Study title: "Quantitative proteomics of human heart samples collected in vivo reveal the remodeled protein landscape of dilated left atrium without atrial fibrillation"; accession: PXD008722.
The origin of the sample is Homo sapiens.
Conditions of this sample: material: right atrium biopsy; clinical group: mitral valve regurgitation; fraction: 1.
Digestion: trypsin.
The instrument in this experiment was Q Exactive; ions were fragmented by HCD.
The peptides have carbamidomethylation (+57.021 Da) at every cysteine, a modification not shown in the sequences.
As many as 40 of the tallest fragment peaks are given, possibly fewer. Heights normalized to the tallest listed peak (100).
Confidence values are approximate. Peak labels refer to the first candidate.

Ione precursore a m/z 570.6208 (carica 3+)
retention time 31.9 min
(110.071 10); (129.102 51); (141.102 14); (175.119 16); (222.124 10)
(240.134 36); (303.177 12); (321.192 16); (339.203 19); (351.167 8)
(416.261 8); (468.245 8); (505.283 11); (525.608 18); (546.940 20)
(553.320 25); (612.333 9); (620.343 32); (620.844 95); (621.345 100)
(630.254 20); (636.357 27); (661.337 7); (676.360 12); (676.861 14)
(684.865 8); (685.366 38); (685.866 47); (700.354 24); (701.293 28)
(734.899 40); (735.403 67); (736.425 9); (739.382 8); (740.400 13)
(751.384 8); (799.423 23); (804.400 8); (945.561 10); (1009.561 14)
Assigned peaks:
y1 +R: 175.119
y3 +QL: 416.261
y4 +H: 553.320
y5 +M[+15.9949]: 700.354
y6 +V: 799.423
y8 +PL: 1009.561
y8^2: 505.283
b7: 701.293
y5-CH4SO: 636.357
y8-CH4SO: 945.561
immonium H: 110.071
Call: SPGVMDNPLVM[+15.9949]HQLR
Estimated probability: 0.50
Alternative assignments: APGVM[+15.9949]DNPLVM[+15.9949]HQLR - 0.40
The evidence is split between these peptides.